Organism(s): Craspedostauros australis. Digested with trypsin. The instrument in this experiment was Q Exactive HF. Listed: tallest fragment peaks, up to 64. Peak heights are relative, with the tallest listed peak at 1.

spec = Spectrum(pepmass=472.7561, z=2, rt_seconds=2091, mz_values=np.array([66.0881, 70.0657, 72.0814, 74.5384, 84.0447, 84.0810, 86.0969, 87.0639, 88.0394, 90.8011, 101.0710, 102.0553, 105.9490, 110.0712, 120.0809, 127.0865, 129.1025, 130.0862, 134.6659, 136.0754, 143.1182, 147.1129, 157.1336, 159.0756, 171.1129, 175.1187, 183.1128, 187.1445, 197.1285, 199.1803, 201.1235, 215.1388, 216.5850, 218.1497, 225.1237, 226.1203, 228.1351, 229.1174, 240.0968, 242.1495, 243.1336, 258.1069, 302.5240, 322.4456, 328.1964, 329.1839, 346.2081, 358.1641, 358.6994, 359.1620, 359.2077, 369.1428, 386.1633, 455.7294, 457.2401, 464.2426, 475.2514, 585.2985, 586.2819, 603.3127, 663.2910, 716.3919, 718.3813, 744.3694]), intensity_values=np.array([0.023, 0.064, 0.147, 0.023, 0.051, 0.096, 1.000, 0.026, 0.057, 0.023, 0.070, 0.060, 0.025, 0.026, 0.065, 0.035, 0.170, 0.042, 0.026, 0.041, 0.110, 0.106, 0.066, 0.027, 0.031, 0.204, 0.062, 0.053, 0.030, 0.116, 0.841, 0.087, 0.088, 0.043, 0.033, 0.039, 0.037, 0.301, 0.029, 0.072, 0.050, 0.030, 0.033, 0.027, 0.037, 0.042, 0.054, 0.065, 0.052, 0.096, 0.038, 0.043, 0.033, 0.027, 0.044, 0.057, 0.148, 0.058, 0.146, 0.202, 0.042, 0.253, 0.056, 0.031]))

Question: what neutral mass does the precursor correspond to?
Applying (m/z − 1.00728) × 2 yields 943.498 Da.

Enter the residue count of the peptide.
Number of residues: 8.

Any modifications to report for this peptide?
No modifications to list.

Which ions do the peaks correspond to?
y1: 147.1129
y2: 218.1497
y3: 346.2081
y4: 475.2514
y5: 603.3127
y6: 716.3919
y6^2: 358.6994
b2: 229.1174
y1-18: 129.1025
y1-17: 130.0862
y3-18: 328.1964
y3-17: 329.1839
y4-18: 457.2401
y5-18: 585.2985
y5-17: 586.2819
a1: 88.0394
a2: 201.1235
prec-17^2: 464.2426
internal QE-18: 240.0968
internal LQ: 242.1495
internal QE: 258.1069
internal QEQ: 386.1633
imm. E-18: 84.0447
imm. K-17: 84.0810
imm. L/I: 86.0969
imm. Q: 101.0710
imm. E: 102.0553

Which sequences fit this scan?
DLLQEQAK 99%

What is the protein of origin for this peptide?
UDP-glucose 6-dehydrogenase (CAUS1442_LOCUS13760, A0A7R9ZRQ9), residues 356 to 363.